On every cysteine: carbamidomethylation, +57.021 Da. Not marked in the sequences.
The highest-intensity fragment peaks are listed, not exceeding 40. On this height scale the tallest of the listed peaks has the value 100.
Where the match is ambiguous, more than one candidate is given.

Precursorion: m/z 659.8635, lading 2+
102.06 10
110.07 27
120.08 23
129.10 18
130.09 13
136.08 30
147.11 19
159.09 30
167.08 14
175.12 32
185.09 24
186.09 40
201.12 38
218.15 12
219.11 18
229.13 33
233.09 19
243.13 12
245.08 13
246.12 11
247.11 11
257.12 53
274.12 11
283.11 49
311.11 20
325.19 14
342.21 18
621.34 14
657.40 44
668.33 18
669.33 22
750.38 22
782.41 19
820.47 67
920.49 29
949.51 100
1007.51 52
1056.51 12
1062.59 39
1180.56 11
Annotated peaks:
y1 +R 175.12
y6 657.40
y7 +Y 820.47
y8 +E 949.51
y9 +I 1062.59
b3 +AGG 186.09
b4 +A 257.12
a4 229.13
imm E 102.06
imm Y 136.08
Proposed peptides: {"AGGAIEYGQALLR": 0.90}
Intensity explained: 42% | Protein: WW domain binding protein 2, isoform E (Wbp2, Q9VU19) | Residues: 114-126 | Organism: Drosophila melanogaster | Precursor neutral mass: 1317.712 Da | Order not shown by the fragments: A1-G3, G8-L12

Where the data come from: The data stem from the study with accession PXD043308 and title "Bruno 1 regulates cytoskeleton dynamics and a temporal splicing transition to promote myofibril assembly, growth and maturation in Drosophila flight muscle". The sample was taken from Drosophila melanogaster. Experimental condition: material: flight muscle. The proteins had been digested by trypsin. Fragmentation was carried out by HCD, with Q Exactive HF as the instrument.